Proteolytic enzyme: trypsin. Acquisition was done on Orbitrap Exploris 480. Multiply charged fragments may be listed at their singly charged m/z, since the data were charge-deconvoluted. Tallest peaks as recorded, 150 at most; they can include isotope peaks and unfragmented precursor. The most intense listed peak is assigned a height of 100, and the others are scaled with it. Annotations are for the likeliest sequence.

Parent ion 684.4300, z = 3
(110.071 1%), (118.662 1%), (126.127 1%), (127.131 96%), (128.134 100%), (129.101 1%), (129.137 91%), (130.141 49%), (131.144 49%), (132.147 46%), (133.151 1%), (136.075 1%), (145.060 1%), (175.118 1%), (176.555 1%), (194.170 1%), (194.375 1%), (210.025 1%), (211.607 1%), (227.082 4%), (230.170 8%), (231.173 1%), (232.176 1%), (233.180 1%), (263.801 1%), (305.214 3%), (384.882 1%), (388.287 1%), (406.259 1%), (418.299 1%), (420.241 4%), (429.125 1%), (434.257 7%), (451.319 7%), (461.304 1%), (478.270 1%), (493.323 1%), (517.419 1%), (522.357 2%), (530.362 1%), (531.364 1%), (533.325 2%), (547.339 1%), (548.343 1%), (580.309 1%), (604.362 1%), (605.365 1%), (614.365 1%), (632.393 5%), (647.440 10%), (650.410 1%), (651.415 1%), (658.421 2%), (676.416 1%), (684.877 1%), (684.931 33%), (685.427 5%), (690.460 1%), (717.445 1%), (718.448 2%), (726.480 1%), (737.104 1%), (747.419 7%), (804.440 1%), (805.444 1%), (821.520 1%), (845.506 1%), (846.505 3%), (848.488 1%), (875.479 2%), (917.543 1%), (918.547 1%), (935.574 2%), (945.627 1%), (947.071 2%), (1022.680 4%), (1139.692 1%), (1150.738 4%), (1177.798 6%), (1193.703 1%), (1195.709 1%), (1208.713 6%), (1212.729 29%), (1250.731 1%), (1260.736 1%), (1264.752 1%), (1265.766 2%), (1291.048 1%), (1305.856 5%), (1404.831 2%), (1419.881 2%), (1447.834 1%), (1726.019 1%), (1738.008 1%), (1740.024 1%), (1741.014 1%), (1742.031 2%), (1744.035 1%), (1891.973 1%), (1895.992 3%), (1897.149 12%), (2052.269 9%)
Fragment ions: reporter ion = 126.127; reporter ion = 127.131; reporter ion = 128.134; reporter ion = 129.137; reporter ion = 130.141; reporter ion = 131.144; reporter ion = 132.147; reporter ion = 133.151; intact tag = 305.214; b1 = 420.241; y1 = 451.319; b2 = 533.325; b3 = 632.393; y3 = 647.440; internal GAPK(tmtpro) = 658.421; internal PK(tmtpro)PV = 726.480; b4 = 747.419; b5 = 804.440; b6 = 875.479; b8 = 1404.831; y8 = 1419.881
Leading candidate: (tmtpro)-DLVDGAPK(tmtpro)PVK(tmtpro), secure
Modifications: a TMTpro tag on the N-terminus, a TMTpro tag on K8 and a TMTpro tag on K11 | Formula: C75[13C]21H162N16[15N]6O25 | Precursor error: +3.6 ppm | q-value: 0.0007